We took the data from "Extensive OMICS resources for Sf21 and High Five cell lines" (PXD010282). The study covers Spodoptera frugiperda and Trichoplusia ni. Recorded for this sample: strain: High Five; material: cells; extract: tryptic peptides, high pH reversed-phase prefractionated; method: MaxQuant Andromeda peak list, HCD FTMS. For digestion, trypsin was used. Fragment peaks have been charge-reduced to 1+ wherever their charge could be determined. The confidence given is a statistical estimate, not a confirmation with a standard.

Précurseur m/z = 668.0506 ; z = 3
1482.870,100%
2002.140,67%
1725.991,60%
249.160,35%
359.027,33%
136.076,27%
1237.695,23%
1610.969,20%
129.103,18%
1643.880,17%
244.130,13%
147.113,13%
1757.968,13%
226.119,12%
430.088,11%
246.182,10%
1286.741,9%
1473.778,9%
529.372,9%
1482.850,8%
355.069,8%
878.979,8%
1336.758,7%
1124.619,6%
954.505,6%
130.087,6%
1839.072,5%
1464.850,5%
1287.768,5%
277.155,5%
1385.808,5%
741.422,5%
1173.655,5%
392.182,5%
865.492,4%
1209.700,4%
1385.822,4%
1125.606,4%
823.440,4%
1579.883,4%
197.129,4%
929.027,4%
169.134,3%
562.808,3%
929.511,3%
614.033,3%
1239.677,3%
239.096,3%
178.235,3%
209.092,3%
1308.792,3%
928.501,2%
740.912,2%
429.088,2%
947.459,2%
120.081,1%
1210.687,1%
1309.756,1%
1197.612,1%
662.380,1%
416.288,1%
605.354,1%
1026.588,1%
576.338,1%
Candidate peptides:
1. YIDKPVLFERPDIGLVK - 0.99
Error: +0.0 ppm; Intensity explained: 69%; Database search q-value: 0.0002; From protein: Tubulin--tyrosine ligase-like protein 12 (LOC113504841, A0A7E5WS43); Position in protein: 424-440; Species: Trichoplusia ni; Order not fixed by the main ion series: E9-D12
Identified fragments: F immonium 120.081, y_1-H2O 129.103, y_1-NH3 130.087, Y immonium 136.076, y_1 147.113, internal PV-CO 169.134, internal PV 197.129, internal DK 244.130, y_2 246.182, a_2 249.160, b_2 277.155, b_3 392.182, y_4 416.288, y_5 529.372, p-NH3+++ 662.380, b_15++ 878.979, y_9 1026.588, y_10 1173.655, y_11 1286.741, y_12 1385.822, y_13-H2O 1464.850, b_12 1473.778, y_13 1482.870, y_14 1610.969, b_14 1643.880, y_15 1725.991, y_16 1839.072, p 2002.140